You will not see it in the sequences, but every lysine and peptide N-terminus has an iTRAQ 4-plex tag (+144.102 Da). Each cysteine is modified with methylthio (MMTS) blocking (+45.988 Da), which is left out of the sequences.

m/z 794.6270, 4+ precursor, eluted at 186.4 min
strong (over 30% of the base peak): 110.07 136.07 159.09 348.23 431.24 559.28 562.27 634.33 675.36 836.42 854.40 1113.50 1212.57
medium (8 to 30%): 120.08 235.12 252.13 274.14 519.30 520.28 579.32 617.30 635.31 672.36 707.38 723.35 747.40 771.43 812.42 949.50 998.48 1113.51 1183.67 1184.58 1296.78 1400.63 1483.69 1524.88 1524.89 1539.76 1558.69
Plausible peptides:
- EVADIVLPHMDFTTMSQYVMAQYWR, 0.60
Measured neutral mass: 3174.479 Da
Labelled peaks: 110.07 Imm-H | 120.08 Imm-F | 136.07 Imm-Y | 159.09 Imm-W | 559.28 b4 | 672.36 b5 | 723.35 y5 | 771.43 b6

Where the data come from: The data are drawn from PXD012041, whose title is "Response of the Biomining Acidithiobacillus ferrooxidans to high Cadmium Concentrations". The sample was obtained from Acidithiobacillus ferrooxidans ATCC 53993. Recorded for this sample: strain: ATCC 53993; material: cells; itraq mix: control (114), adapted to 100 mM CdSO4 (115), 60 min shock in 75 mM CdSO4 (116). Digestion protease: trypsin. Instrument = TripleTOF 5600.